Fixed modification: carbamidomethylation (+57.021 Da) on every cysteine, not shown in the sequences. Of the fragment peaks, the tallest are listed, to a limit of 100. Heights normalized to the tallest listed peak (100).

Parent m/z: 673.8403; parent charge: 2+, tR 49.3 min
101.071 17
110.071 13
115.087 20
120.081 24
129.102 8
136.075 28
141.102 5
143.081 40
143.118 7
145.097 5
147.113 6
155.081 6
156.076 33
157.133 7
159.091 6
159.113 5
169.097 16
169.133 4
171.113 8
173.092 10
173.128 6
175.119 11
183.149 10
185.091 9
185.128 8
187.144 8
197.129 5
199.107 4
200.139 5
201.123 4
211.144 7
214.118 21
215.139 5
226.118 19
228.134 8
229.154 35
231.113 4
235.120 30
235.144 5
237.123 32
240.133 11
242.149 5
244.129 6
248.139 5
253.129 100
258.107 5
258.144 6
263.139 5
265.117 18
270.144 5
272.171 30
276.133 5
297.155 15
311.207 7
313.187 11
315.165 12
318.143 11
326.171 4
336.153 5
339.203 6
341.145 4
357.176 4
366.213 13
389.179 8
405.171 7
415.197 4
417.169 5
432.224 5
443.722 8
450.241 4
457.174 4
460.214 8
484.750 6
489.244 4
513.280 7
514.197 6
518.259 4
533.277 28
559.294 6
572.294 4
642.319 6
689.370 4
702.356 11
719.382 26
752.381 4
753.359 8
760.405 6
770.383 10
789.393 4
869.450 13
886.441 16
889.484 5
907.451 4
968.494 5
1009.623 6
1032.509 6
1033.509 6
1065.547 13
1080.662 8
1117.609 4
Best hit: AAATYVQEFLPH, 0.99
Molecular formula: C63H91N15O18
Theoretical neutral mass: 1345.6667 Da
Mass error: -0.4 ppm
Intensity explained: 45%
Bond coverage: 10 of 11
Protein match: Phosphorylase b kinase regulatory subunit alpha, skeletal muscle isoform (PHKA1, P46020)
Residues: 1206-1217
Neutral mass: 1345.666 Da
Ions assigned:
156.076	y1 +H
253.129	y2 +P
366.213	y3 +L
513.280	y4 +F
642.319	y5 +E
770.383	y6 +Q
869.450	y7 +V
1032.509	y8 +Y
143.081	b2 +AA
214.118	b3 +A
315.165	b4 +T
235.120	y2-18
753.359	y6-17
297.155	b4-18
460.214	b5-18
115.087	a2
226.118	int(AAT-18)
244.129	int(AAT)
318.143	int(ATY-18)
336.153	int(ATY)
357.176	int(VQE)
518.259	int(QEFL)
101.071	immonium Q
110.071	immonium H
120.081	immonium F
136.075	immonium Y
1033.509	y8 iso1

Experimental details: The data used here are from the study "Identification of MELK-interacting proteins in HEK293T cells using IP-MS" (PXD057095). Species of origin: Homo sapiens. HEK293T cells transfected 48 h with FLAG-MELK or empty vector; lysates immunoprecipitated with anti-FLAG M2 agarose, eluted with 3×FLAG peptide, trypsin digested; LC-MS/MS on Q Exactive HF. Sample conditions: strain: HEK293T; material: cell lysate; extract: anti-FLAG immunoprecipitate, 3×FLAG peptide eluate; time: 48 h after transfection. Digest: trypsin. Acquisition: HCD on Q Exactive HF.